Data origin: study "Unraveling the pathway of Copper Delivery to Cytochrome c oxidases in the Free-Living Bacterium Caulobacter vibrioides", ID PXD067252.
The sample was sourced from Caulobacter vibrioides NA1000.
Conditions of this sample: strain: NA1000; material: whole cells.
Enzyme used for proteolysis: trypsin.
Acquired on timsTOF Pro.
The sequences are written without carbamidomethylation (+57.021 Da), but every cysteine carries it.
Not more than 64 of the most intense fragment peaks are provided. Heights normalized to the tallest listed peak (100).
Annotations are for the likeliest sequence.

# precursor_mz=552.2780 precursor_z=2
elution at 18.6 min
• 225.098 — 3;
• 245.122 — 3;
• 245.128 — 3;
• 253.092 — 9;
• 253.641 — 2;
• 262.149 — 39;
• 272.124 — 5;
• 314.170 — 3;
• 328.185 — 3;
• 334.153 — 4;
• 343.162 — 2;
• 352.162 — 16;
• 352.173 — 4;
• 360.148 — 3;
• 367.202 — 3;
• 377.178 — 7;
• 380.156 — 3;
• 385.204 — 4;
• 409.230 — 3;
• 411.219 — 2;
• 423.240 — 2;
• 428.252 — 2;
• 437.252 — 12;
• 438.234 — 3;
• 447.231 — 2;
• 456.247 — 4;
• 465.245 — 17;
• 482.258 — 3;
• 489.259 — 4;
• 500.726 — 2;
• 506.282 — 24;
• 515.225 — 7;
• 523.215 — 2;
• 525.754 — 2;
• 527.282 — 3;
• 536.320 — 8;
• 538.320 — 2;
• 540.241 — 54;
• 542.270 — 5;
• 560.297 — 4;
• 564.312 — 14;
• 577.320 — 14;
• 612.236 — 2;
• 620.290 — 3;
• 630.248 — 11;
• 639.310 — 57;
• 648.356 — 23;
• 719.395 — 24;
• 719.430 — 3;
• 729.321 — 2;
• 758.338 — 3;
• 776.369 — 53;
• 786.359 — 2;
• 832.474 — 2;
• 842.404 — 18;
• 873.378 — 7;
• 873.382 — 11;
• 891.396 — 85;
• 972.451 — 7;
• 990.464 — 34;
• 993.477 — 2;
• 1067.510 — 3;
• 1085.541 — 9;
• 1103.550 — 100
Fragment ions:
ion	m/z
DH-CO internal	225.098
y_2-NH3+	245.122
DH internal	253.092
y_2+	262.149
b_3+	328.185
VDH internal	352.162
y_3-NH3+	360.148
y_3+	377.178
a_4+	437.252
b_4-H2O+	447.231
b_4+	465.245
DHVY internal	515.225
y_4-NH3+	523.215
a_5+	536.320
y_4+	540.241
b_5+	564.312
y_5+	639.310
y_6+	776.369
b_7+	842.404
y_7-H2O+	873.382
y_7+	891.396
y_8-H2O+	972.451
y_8+	990.464
precursor+	1103.550
Putative IDs:
1. LVDHVYDSR - very strong, 99%
Mods: none | Elemental formula: C48H74N14O16 | Matched intensity: 73% | Bond coverage: 7 of 8 | Taxon: Caulobacter vibrioides